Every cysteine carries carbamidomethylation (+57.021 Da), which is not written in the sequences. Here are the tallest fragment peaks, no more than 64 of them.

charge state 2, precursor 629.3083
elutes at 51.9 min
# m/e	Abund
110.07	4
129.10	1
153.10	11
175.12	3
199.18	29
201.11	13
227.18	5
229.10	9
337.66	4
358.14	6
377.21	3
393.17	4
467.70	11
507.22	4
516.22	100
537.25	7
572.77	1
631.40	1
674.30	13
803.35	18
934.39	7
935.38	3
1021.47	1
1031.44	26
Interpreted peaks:
H immonium	110.07
y1	175.12
a2	199.18
PM-28 internal	201.11
b2	227.18
PM internal	229.10
y5^2+	337.66
PME internal	358.14
y3	377.21
y6-18^2+	393.17
y7^2+	467.70
y8-18^2+	507.22
y8^2+	516.22
y4	537.25
y9^2+	572.77
y5	674.30
y6	803.35
y7	934.39
y8	1031.44
Peptide call: LIPMEHCTTR
Assignment confidence: 99%
Modifications: only the fixed ones; Chemical formula: C52H88N16O16S2; Calculated mass: 1256.6006 Da; Share of listed intensity explained: 94%; Bond coverage: 8 of 9; From protein: SPARC (SPARC, P09486); Neutral mass: 1256.602 Da; Order taken from the database: none

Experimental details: The sample analysed here came from Homo sapiens. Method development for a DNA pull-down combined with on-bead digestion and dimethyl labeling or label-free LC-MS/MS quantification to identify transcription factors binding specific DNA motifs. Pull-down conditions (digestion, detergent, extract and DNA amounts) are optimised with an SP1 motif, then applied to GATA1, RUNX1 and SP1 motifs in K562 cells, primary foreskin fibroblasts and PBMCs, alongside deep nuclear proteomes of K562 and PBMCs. Sample conditions: material: peripheral blood mononuclear cell nuclear extract; treatment: none (nuclear proteome); extract: nuclear extract, FASP digest; method: label-free, SAX fractionation; fraction: SAX pH 11. Precursor fragmentation: HCD.